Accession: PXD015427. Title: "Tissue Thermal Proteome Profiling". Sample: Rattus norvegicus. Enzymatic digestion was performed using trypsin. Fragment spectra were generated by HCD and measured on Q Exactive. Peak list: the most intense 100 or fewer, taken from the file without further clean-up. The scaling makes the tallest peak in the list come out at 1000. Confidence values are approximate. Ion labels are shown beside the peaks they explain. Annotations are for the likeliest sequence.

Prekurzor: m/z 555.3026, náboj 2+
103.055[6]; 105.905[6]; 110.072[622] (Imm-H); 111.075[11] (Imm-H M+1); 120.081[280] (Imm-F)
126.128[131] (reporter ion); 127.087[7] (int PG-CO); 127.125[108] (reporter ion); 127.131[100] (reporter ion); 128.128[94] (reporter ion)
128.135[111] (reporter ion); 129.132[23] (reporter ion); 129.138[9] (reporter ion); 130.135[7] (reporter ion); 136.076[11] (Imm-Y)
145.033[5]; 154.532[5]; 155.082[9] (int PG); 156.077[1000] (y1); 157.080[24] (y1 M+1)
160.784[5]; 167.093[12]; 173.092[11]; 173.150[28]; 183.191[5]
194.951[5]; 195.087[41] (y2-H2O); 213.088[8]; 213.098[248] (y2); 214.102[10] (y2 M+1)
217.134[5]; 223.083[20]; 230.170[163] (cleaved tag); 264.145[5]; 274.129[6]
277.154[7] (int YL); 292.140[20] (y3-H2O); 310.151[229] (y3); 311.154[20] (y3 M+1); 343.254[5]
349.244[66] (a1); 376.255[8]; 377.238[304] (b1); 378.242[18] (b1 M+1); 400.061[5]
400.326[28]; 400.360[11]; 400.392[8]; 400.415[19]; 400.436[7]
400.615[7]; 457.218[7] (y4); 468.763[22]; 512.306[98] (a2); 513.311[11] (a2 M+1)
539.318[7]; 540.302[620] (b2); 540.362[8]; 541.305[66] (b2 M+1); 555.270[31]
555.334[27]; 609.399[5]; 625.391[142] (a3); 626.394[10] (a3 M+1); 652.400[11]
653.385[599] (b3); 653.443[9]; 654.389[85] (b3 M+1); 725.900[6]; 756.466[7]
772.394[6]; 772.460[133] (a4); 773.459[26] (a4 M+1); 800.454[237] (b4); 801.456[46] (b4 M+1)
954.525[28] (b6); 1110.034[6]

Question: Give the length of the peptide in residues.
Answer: 7 residues in total.

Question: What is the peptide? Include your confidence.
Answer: [+229.1629]-FYLFPGH, very high

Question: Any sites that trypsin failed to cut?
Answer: No missed sites.

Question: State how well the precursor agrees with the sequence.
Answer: That is an error of -0.2 ppm, since the calculated m/z is 555.3027.